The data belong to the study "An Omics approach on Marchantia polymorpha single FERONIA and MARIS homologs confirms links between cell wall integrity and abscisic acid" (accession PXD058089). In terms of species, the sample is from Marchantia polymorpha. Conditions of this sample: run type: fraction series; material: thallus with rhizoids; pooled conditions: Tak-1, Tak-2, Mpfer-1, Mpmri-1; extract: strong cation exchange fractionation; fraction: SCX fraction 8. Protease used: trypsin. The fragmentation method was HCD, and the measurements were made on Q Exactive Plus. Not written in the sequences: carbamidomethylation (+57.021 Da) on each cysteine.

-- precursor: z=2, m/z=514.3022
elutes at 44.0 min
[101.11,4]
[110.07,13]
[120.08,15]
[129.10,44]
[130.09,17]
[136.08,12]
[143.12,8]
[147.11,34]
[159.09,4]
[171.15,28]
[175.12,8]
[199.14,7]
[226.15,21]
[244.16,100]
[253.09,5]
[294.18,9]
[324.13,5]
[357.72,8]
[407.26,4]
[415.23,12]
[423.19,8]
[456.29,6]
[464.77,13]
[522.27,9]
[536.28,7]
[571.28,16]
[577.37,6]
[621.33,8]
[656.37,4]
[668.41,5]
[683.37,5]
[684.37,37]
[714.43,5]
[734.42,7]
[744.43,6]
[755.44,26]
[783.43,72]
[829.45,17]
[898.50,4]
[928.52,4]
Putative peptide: VVDHAVLFK, probability 99%
Modifications: none
Theoretical neutral mass: 1026.5862 Da
Share of listed intensity explained: 45%
Precursor neutral mass: 1026.590 Da
Residues the ladder does not order: none
What each peak is: 101.11 imm(K), 110.07 imm(H), 120.08 imm(F), 129.10 y1-18, 130.09 y1-17, 147.11 y1, 171.15 a2, 199.14 b2, 294.18 y2, 324.13 internal DHA, 357.72 y6(2+), 407.26 y3, 415.23 y7(2+), 423.19 internal VDHA, 464.77 y8(2+), 522.27 b5, 577.37 y5, 621.33 b6, 714.43 y6, 734.42 b7, 829.45 y7, 928.52 y8